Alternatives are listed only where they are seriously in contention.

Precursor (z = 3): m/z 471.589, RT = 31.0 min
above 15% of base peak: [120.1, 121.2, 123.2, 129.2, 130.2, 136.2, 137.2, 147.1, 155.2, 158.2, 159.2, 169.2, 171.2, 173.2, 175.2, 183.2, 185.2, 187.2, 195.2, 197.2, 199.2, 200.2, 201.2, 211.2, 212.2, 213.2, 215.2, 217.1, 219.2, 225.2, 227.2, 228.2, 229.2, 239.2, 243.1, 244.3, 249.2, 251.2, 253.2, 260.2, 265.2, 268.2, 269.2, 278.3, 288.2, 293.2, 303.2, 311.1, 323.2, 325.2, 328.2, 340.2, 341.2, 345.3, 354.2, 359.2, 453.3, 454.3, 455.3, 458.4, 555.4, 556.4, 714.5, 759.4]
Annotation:
- 175.2: y1
- 288.2: y2
- 345.3: y3
- 458.4: y4
- 555.4: y5
- 293.2: b2
- 759.4: b6
- 265.2: a2
- 136.2: immonium Y
- 556.4: y5 13C
Peptide call: YEIHTDVPLGIR
Estimated confidence: secure, 99%
Runners-up: -
Modifications: none | Elemental formula: C64H101N17O19 | Calculated mass: 1411.7460 Da | Explained intensity: 24% | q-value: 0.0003 | From protein: Nuclear protein localization protein 4 homolog (LOC409841, A0A7M7H7D0) | Order not shown by the fragments: Y1-E2, I3-D6

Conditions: Sample species: Apis mellifera. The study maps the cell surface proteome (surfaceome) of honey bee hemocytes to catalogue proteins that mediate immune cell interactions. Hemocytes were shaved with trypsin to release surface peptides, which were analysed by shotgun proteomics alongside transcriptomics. Conditions of this sample: material: hemocytes; extract: cell-surface tryptic shaving peptides. Cleavage enzyme: trypsin. Measured on Orbitrap Exploris 240 (HCD). Fragment m/z values are accurate only to about 0.5.